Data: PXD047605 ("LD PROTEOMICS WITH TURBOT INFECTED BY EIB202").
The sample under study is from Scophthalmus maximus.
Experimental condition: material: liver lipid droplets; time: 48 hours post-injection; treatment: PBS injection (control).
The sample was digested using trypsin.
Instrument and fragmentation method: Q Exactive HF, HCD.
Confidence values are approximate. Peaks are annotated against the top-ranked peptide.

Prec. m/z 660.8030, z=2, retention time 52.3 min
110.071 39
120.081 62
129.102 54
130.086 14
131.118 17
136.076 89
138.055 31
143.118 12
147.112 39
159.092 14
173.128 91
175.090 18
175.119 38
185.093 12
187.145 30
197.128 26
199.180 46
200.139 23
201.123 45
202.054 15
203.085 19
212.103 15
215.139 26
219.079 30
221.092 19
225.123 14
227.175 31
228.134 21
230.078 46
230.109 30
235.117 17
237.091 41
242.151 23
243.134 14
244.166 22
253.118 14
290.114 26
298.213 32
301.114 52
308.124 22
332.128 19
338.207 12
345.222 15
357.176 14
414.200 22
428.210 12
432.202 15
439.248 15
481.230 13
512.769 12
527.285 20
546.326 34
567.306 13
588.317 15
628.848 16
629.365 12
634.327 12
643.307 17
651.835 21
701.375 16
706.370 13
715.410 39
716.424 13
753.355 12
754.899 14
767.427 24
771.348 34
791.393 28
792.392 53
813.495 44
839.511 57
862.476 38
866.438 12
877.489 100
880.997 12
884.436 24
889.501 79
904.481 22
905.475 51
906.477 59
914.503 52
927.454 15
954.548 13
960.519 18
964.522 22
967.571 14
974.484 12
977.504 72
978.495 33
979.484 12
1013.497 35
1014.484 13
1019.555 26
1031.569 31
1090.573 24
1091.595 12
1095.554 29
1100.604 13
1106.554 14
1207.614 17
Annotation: 237.091 -> y2 +MS, 308.124 -> y3 +A, 242.151 -> b2 +LQ, 357.176 -> b3 +D, 428.210 -> b4 +A, 527.285 -> b5 +V, 771.348 -> b7 +DE, 884.436 -> b8 +L, 1013.497 -> b9 +E, 219.079 -> y2-18, 290.114 -> y3-18, 225.123 -> b2-17, 753.355 -> b7-18, 866.438 -> b8-18
Best match: LQDAVDELEAMS
Confidence in the match: 90%
Molecular formula: C54H89N13O23S | Mass error: -0.0 ppm | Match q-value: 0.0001 | Stretches of unproven order: L1-Q2, D6-E7, M11-S12